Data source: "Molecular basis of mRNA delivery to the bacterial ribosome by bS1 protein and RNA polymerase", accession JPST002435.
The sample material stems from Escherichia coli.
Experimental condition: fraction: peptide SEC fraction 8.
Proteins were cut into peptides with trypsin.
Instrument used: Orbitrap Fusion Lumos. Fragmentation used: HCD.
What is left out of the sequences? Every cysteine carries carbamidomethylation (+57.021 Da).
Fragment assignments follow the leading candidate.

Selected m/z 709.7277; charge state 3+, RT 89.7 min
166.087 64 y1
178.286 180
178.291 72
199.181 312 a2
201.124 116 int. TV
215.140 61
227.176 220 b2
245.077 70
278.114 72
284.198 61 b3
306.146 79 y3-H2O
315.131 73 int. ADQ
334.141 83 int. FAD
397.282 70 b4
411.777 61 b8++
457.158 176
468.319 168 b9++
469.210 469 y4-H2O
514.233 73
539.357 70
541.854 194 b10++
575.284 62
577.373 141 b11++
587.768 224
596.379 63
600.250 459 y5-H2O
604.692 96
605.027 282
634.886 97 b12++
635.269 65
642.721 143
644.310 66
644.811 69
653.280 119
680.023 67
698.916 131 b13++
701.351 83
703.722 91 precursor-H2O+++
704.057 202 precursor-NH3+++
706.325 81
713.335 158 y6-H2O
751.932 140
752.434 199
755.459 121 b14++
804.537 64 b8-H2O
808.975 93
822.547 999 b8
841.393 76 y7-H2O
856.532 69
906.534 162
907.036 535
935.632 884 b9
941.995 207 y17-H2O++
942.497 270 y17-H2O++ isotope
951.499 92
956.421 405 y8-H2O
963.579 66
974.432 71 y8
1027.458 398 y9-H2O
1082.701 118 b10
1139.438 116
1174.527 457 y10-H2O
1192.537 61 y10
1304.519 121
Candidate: ILGLKPTVIFADQIMYTGF - 0.99
Intensity explained: 66%
Bonds covered: 11 of 18
Species: Escherichia coli
Order not shown by the fragments: K5-V8, M15-G18